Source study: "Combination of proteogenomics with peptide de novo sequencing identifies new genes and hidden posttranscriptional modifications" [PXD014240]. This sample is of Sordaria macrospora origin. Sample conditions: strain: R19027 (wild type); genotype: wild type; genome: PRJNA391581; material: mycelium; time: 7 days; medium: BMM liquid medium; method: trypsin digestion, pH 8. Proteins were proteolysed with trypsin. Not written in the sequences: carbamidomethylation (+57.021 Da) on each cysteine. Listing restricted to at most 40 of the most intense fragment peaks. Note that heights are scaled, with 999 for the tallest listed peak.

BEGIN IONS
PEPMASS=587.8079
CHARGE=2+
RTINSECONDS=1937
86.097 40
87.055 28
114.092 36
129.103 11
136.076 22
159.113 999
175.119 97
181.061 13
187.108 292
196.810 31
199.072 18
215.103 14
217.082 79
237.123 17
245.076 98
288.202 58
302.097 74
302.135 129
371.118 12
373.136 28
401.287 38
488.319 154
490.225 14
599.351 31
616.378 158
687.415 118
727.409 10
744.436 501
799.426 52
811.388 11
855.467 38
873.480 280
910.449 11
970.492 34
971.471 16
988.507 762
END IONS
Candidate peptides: {"SVDEGAQSILR": "99%"}
Precursor mass error: +1.9 ppm | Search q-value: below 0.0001 | Species: Sordaria macrospora | Observed mass: 1173.601 Da
Peaks accounted for: a2 = 159.113, y9 = 988.507, y7 = 744.436, b2 = 187.108, y8 = 873.480, y5 = 616.378, y4 = 488.319, b3 = 302.135, y6 = 687.415, DE internal = 245.076, y1 = 175.119, DE-CO internal = 217.082, DEG internal = 302.097, y2 = 288.202, immonium L/I = 86.097, y8-H2O = 855.467, y3 = 401.287, y9-H2O = 970.492, y5-NH3 = 599.351, DEGA internal = 373.136, y9-NH3 = 971.471, VD internal = 215.103, y7-NH3 = 727.409